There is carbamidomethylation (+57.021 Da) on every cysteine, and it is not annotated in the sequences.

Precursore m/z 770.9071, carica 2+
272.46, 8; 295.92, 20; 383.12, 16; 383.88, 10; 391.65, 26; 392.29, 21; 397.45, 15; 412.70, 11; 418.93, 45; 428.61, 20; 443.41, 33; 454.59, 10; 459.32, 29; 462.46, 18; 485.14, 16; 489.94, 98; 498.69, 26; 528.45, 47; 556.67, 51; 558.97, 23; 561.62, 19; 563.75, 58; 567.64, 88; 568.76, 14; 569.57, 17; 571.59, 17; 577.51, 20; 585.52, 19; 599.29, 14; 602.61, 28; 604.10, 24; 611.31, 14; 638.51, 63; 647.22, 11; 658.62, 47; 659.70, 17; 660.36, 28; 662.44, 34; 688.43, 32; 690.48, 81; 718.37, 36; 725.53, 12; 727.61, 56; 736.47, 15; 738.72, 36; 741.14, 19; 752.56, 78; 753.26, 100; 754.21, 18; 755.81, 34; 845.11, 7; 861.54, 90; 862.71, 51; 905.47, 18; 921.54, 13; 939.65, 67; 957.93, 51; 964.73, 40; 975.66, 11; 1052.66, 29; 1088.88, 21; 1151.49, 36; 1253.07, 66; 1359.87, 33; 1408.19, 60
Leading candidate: [Gln->pyro-Glu]-QAEAALLDSGIVTNR
Certainty: 0.90
Lower-ranked matches: none in contention
PTMs: cyclisation to pyroglutamate on the N-terminus; Chemical formula: C65H109N19O24; Calculated monoisotopic mass: 1539.7893 Da; Cleavages seen: 6 of 14; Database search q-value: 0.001; From protein: Serine hydroxymethyltransferase (glyA3, A0ABM5R141); Position in protein: 375-389; Species: Streptomyces lividans; Observed mass: 1539.800 Da; Order not fixed by the main ion series: Q1-A4, D8-G10, V12-R15
Matched peaks: 861.54 = y_8, 567.64 = b_6, 939.65 = b_10, 862.71 = y_8 isotope, 1052.66 = b_11, 602.61 = y_5, 585.52 = y_5-NH3, 383.12 = b_4, 568.76 = b_6 isotope, 921.54 = b_10-H2O, 454.59 = b_5

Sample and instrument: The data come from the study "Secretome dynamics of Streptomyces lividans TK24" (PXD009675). Sample origin: Streptomyces lividans TK24. The study follows how the secreted proteome of Streptomyces lividans TK24 changes with growth medium and growth phase. Cultures were grown in minimal medium, minimal medium with casamino acids, nutrient broth or phage medium. Culture supernatants were sampled in mid-log, late-log and stationary phase, with biological replicates. Recorded for this sample: strain: TK24; material: culture supernatant (secretome); medium: minimal medium; time: late-log exponential phase; method: in-solution digestion. The sample was digested using trypsin. Fragmentation by CID. Expect fragment mass errors of up to 0.5 m/z.